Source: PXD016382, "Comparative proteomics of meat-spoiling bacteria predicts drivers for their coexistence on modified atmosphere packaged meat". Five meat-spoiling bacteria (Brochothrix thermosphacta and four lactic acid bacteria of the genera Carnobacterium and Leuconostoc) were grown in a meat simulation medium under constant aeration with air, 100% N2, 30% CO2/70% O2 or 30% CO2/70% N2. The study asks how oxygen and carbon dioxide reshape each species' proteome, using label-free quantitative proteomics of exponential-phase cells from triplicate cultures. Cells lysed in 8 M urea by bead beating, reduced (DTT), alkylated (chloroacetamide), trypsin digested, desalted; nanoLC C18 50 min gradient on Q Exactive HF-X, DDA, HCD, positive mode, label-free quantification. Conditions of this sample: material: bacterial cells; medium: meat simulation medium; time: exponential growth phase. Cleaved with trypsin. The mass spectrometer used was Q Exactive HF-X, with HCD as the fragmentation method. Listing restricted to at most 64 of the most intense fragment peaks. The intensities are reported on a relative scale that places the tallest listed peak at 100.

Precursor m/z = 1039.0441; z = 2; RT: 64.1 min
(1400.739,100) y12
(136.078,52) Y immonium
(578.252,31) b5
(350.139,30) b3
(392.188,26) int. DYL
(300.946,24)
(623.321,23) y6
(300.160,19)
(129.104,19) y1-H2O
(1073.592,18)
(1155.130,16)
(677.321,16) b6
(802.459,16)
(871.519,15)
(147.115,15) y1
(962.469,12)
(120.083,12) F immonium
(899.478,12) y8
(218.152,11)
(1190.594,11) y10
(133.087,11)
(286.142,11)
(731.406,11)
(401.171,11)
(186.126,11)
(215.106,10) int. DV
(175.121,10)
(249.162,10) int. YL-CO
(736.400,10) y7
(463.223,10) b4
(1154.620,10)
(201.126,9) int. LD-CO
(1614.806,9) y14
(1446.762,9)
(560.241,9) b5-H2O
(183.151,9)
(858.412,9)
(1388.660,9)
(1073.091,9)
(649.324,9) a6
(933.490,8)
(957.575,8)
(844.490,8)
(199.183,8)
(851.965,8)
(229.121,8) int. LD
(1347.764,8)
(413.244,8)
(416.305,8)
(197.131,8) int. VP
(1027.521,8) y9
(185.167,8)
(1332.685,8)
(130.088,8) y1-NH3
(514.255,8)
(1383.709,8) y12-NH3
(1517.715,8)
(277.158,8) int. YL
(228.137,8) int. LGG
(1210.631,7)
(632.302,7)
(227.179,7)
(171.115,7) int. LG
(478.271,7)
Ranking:
* ADYLDVPLYQYLGGFNTK [0.90]
Calculated mass: 2076.0204 Da | Matched intensity: 56% | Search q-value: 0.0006 | Measured neutral mass: 2076.074 Da